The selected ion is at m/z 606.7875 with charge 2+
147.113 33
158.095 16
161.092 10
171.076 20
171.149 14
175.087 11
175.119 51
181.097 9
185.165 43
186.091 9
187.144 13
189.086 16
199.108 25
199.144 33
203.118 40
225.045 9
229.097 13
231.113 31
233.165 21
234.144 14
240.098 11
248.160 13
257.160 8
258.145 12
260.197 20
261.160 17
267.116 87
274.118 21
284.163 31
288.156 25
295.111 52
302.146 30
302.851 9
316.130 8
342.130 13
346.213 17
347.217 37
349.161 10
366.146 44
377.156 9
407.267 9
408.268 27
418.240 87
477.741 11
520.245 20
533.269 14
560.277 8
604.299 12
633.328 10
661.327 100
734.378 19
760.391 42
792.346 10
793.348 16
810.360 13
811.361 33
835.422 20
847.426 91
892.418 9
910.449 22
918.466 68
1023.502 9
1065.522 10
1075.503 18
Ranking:
* M[Oxidation]FASVGADGSVR, probability 99%
Mods: oxidation on M1
Molecular formula: C50H81N15O18S
Theoretical neutral mass: 1211.5605 Da
Matched intensity: 46%
Bond coverage: 9 of 11
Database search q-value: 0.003
Protein's organism: Homo sapiens
Neutral mass: 1211.560 Da
Cleavage: one end was not made by the enzyme
Order not shown by the fragments: G9-V11
Annotated peaks:
m/z 175.119: y1+
m/z 418.240: y4+
m/z 533.269: y5+
m/z 604.299: y6+
m/z 661.327: y7+
m/z 760.391: y8+
m/z 847.426: y9+
m/z 918.466: y10+
m/z 1065.522: y11+
m/z 295.111: b2+
m/z 366.146: b3+
m/z 158.095: y1-NH3+
m/z 257.160: y2-NH3+
m/z 231.113: b2-CH4SO+
m/z 267.116: a2+
m/z 258.145: int(ASV)

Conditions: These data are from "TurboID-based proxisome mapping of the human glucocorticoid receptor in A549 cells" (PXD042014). Sample species: Homo sapiens. The sample: strain: A549; material: cells; extract: streptavidin pull-down of biotinylated proteins. Protein digestion was performed with trypsin. Mass spectrometer: Q Exactive HF. Fragmentation method: HCD.